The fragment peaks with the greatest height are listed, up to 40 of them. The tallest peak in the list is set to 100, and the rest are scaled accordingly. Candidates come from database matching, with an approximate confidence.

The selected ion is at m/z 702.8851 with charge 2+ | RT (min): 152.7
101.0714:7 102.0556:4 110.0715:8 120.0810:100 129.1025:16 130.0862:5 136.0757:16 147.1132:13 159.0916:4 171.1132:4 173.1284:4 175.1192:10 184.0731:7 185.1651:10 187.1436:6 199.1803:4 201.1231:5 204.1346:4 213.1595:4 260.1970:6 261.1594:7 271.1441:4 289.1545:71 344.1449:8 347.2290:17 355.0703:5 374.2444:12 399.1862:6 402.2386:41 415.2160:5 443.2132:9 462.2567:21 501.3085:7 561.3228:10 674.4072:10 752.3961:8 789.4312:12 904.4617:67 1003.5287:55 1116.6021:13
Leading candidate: [+27.9949]-LFLVDDLVDSLK (0.85)
Mods: formylation on the N-terminus; Theoretical neutral mass: 1403.7548 Da; Cleavages seen: 10 of 11; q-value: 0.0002; Protein match: Reticulon-4 (Rtn4, Q99P72); Observed mass: 1403.756 Da
Peak assignments:
  120.0810 imm. F
  289.1545 b2
  904.4617 y8
  1003.5287 y9
  402.2386 b3
  462.2567 y4
  347.2290 y3
  129.1025 y1-18
  147.1132 y1
  789.4312 y7
  374.2444 a3
  185.1651 internal-LV-28
  674.4072 y6
  561.3228 y5
  443.2132 internal-LVDD
  344.1449 internal-DDL
  501.3085 b4
  261.1594 a2
  260.1970 y2
  130.0862 y1-17
  201.1231 internal-SL
  415.2160 internal-LVDS
  173.1284 internal-SL-28
  271.1441 b2-18
  213.1595 internal-LV

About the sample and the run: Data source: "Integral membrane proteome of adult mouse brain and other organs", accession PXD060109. The sample was taken from Mus musculus. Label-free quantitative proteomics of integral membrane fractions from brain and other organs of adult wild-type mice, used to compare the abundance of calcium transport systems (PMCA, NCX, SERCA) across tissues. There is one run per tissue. Experimental condition: genotype: wild type; material: skeletal muscle; extract: integral membrane fraction (carbonate-extracted); time: adult. The digestion used trypsin.